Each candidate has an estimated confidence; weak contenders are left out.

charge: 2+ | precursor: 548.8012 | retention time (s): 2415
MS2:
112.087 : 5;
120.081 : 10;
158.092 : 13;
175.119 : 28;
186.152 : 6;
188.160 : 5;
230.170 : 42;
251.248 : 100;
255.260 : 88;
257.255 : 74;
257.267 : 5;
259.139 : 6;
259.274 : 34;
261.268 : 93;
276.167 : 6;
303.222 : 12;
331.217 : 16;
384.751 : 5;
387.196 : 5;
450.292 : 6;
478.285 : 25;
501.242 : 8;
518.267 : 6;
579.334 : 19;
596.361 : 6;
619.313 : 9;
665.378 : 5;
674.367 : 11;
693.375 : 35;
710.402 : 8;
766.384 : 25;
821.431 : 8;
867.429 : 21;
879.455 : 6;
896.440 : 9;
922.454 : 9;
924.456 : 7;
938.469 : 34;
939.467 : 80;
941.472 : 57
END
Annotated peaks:
imm(R-NH3) 112.087
imm(F) 120.081
y1-NH3 158.092
y1 175.119
intact tag 230.170
y2-NH3 259.139
y2 276.167
a1 303.222
b1 331.217
y3-NH3 387.196
a2 450.292
b2 478.285
y4-NH3 501.242
y4 518.267
b3 579.334
y5 619.313
a4 665.378
b4 693.375
y6 766.384
b5 821.431
Top hit: [TMT6plex]-TFTNQTR (prob. 99%)
Bonds covered: 6 of 6
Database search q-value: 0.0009
Neutral mass: 1095.588 Da
Residues whose order the peaks leave open: none

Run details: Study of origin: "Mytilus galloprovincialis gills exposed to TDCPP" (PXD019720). Sample origin: Mytilus galloprovincialis. Digestion enzyme: trypsin. Instrument used: LTQ Orbitrap Elite.